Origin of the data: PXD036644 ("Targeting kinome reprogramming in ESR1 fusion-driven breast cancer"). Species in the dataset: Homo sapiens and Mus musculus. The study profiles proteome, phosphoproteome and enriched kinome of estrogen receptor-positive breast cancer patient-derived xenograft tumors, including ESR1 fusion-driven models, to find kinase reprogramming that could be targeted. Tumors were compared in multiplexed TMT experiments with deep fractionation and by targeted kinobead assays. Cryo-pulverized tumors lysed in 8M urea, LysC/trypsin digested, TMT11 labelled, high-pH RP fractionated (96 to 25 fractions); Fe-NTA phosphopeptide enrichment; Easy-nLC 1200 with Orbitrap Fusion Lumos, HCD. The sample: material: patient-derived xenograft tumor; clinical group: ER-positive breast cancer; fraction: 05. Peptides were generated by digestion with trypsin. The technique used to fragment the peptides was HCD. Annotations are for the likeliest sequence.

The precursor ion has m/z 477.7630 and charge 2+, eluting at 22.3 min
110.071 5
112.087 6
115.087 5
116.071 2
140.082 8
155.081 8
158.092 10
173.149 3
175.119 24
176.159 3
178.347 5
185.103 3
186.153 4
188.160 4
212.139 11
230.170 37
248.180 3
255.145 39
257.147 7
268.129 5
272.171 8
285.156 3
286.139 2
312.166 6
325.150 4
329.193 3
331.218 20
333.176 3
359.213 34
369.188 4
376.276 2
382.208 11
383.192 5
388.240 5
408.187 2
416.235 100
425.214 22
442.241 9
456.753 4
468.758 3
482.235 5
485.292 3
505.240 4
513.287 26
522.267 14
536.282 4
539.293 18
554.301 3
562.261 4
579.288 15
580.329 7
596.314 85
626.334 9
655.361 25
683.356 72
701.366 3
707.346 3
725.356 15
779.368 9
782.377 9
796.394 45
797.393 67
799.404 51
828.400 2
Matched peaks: 175.12 = y_1, 272.17 = y_2, 329.19 = y_3, 442.24 = y_4, 539.29 = y_5, 596.31 = y_6, 359.21 = b_1, 416.24 = b_2, 513.29 = b_3, 626.33 = b_4, 683.36 = b_5, 158.09 = y_1-NH3, 255.15 = y_2-NH3, 312.17 = y_3-NH3, 425.21 = y_4-NH3, 522.27 = y_5-NH3, 579.29 = y_6-NH3, 331.22 = a_1, 388.24 = a_2, 485.29 = a_3, 655.36 = a_5, 468.76 = prec-H2O²⁺, 155.08 = int(GP), 268.13 = int(GPP[Oxidation]), 325.15 = int(GPP[Oxidation]G), 112.09 = immonium R-NH3, 230.17 = intact tag
Peptide call: [TMT6plex]-EGPP[Oxidation]GPR
Match confidence: 0.90
Molecular formula: C38[13C]4H68N11[15N]O13
Calculated monoisotopic mass: 953.5133 Da
Intensity explained: 65%
Precursor neutral mass: 953.511 Da